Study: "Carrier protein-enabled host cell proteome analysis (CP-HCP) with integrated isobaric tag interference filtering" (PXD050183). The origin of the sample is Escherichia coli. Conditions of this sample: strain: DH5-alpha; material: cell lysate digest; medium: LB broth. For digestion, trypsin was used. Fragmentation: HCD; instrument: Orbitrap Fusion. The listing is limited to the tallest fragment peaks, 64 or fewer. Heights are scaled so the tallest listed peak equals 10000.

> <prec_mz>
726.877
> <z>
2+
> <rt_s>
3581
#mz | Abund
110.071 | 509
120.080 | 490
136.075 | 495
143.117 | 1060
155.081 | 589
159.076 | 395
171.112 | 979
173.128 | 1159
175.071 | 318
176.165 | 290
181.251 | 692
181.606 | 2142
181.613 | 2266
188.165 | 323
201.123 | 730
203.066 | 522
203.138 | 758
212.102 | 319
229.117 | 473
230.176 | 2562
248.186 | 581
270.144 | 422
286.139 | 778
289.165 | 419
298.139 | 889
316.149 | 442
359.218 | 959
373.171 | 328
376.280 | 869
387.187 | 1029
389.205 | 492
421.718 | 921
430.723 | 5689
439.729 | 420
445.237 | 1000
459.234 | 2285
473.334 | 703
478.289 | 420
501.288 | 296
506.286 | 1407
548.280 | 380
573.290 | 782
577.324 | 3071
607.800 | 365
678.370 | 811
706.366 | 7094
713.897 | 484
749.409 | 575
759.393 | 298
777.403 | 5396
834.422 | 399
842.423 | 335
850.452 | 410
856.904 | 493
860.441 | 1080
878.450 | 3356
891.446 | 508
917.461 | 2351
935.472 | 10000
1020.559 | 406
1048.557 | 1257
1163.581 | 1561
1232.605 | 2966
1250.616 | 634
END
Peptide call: (+229.16)-EFAEATGIDSLA
Confidence: secure
Other candidates: none
Mods: a TMT 6/10/11-plex tag on the N-terminus
Chemical formula: C61[13C]4H102N13[15N]O23
Cleavages seen: 10 of 11
Taxon: Escherichia coli
Peak identities: 120.080 immonium F; 143.117 internal GI-CO; 159.076 internal TG; 171.112 internal GI; 173.128 internal SL-CO; 175.071 internal DS-CO; 201.123 internal SL; 203.066 internal DS; 203.138 y2; 229.117 internal ID; 286.139 internal GID; 298.139 internal IDS-H2O; 316.149 internal IDS; 359.218 b1; 373.171 internal AEAT; 387.187 y4-H2O; 478.289 a2; 506.286 b2; 577.324 b3; 678.370 a4; 706.366 b4; 749.409 a5; 759.393 b5-H2O; 777.403 b5; 850.452 a6; 860.441 b6-H2O; 878.450 b6; 917.461 b7-H2O; 935.472 b7; 1020.559 a8; 1048.557 b8; 1163.581 b9; 1232.605 b10-H2O; 1250.616 b10